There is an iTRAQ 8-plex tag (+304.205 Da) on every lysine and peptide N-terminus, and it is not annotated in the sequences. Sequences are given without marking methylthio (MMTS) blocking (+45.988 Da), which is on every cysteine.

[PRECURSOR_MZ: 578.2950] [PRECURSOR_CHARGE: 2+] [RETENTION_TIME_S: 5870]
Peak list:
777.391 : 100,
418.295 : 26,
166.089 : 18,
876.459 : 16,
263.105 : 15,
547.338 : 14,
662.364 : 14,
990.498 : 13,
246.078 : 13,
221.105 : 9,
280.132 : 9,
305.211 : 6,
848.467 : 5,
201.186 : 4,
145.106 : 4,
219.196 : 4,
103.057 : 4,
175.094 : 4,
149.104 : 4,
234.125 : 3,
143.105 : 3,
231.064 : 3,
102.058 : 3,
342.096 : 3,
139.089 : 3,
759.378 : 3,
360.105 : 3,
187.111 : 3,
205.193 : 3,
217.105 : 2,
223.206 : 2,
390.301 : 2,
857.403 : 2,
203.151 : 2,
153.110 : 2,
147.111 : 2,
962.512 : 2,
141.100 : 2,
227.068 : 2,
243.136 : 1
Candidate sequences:
* LEDDVNF	99%
Mods: only the fixed ones | Elemental formula: C44[13C]7H78N11[15N]O18 | Calculated mass: 1154.5762 Da | Mass error: -0.7 ppm | Backbone bonds with an ion: 6 of 6 | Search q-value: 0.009 | Measured neutral mass: 1154.575 Da | Cleavage: one end was not made by the enzyme | Residues whose order the peaks leave open: none
Ions assigned: 263.105 -> y2-NH3+; 280.132 -> y2+; 305.211 -> tag ion; 360.105 -> internal EDD; 390.301 -> a1+; 418.295 -> b1+; 547.338 -> b2+; 662.364 -> b3+; 759.378 -> b4-H2O+; 777.391 -> b4+; 848.467 -> a5+; 876.459 -> b5+; 962.512 -> a6+; 990.498 -> b6+

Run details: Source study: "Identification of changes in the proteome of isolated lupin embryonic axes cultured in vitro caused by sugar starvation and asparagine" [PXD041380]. Species in the dataset: Lupinus albus and Lupinus mutabilis. Conditions of this sample: material: embryonic axes; time: 96 h in vitro culture; medium: Heller medium. Protein digestion was performed with trypsin. The mass spectrometer used for acquisition was Q Exactive.